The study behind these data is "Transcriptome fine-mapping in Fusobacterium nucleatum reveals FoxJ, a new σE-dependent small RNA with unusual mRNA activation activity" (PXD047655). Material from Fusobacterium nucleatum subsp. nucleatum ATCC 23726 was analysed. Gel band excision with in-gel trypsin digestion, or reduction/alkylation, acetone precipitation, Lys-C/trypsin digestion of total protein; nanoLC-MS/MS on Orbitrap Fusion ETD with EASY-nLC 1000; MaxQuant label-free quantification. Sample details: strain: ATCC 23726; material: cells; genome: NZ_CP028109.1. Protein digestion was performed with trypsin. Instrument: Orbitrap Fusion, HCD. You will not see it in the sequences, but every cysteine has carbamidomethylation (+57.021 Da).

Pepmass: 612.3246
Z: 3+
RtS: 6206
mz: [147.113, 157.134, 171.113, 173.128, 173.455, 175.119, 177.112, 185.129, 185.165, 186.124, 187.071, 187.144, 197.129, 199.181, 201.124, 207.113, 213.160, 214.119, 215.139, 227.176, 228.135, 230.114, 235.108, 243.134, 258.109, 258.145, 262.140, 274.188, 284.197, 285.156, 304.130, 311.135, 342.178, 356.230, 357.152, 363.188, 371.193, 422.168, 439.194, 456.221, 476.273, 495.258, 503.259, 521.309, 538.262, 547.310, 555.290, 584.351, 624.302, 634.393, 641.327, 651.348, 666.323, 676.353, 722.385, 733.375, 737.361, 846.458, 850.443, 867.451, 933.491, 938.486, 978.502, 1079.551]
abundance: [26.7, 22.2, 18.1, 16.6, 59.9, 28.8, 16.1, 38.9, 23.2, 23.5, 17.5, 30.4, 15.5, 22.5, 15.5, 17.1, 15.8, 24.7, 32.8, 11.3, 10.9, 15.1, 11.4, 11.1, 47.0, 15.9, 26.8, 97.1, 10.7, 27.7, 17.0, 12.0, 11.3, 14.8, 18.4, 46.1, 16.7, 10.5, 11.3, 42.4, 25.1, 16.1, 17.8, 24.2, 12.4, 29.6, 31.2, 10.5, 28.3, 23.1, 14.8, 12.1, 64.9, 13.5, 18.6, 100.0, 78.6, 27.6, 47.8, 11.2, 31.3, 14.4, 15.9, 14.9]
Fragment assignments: 733.375 is y7, 258.109 is GEA internal, 363.188 is y3, 456.221 is b4, 933.491 is y9, 555.290 is b5, 547.310 is y5, 846.458 is y8, 262.140 is y2, 147.113 is y1, 476.273 is y4, 214.119 is b2, 186.124 is a2, 722.385 is b7-NH3, 357.152 is NNQ internal, 371.193 is LGEA internal, 258.145 is SLG internal, 676.353 is y6, 538.262 is b5-NH3, 651.348 is b6-NH3, 311.135 is b3-NH3, 439.194 is b4-NH3, 342.178 is NQV internal, 284.197 is VIA internal
ID: VNNQVIAYSLGEALTDK (prob. 99%)
Modified residues: none | Theoretical neutral mass: 1833.9472 Da | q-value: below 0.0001 | Taxon: Fusobacterium nucleatum